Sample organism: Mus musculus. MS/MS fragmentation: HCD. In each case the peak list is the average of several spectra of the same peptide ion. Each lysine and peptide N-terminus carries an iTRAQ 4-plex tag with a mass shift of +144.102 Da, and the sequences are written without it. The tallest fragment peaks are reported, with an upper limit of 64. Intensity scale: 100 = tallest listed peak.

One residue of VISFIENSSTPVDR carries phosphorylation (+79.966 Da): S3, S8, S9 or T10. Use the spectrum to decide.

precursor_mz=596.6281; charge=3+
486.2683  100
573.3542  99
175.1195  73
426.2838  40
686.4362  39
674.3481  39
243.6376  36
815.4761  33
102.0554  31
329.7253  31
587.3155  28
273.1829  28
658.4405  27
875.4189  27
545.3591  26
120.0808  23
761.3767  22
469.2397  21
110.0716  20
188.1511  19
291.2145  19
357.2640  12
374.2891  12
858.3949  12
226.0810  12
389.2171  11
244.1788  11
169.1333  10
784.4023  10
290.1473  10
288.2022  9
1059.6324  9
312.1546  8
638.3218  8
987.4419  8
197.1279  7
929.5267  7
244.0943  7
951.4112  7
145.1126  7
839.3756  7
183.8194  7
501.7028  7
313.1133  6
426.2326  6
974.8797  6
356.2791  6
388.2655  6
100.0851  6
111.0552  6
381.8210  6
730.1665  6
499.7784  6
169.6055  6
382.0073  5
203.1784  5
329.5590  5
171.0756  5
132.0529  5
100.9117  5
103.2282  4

Localized to S3: VIS[Phospho]FIENSSTPVDR. Fits S3, not S8: y7 at 761.3767, b5 at 784.4023 and y8 at 875.4189. The ion evidence from y6 at 674.3481, y7 at 761.3767 and y8 at 875.4189 matches a modified S3 and not a modification on S9. Take y5 at 587.3155, y6 at 674.3481 and y8 at 875.4189: this evidence fits S3 and not T10.

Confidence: near certain
Matched peaks: 102.0554 is Imm-E; 120.0808 is Imm-F; 145.1126 is intact tag; 169.1333 is PV-CO internal; 175.1195 is y1; 197.1279 is PV internal; 226.0810 is EN-H2O internal; 243.6376 is y4^2; 244.0943 is EN internal; 244.1788 is b1; 290.1473 is y2; 312.1546 is PVD internal; 357.2640 is b2; 389.2171 is y3; 426.2838 is b3-H3PO4; 469.2397 is y4-NH3; 486.2683 is y4; 573.3542 is b4-H3PO4; 587.3155 is y5; 674.3481 is y6; 686.4362 is b5-H3PO4; 761.3767 is y7; 784.4023 is b5; 815.4761 is b6-H3PO4; 858.3949 is y8-NH3; 875.4189 is y8; 929.5267 is b7-H3PO4; 987.4419 is y9-NH3